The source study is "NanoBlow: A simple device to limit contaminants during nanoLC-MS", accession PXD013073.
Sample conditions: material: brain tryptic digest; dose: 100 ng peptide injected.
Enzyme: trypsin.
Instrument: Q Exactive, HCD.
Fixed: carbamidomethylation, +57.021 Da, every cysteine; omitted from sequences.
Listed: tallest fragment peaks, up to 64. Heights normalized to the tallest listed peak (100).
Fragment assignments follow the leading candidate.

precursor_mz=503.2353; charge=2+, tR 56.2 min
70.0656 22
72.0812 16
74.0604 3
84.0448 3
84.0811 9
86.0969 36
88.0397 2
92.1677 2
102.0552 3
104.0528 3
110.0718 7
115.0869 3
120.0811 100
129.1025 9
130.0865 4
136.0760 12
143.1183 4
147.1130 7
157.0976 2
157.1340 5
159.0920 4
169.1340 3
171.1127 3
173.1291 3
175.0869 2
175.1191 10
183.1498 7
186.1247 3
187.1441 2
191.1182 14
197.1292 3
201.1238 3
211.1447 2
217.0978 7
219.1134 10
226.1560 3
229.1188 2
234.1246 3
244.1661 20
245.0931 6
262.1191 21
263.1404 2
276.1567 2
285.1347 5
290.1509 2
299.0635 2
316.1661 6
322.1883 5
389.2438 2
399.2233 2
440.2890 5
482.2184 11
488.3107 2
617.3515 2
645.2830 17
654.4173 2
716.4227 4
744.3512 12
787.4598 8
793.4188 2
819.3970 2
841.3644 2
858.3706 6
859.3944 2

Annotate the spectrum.
72.0812 -> immonium V, 120.0811 -> immonium F, 136.0760 -> immonium Y, 175.1191 -> y_1, 234.1246 -> a_2, 245.0931 -> b_2-NH3, 262.1191 -> b_2, 263.1404 -> int VY, 322.1883 -> y_2, 482.2184 -> y_3, 645.2830 -> y_4, 744.3512 -> y_5, 841.3644 -> y_6-NH3

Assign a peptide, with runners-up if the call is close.
FNVYCFR
Certainty: 99%
Alternatives: nothing close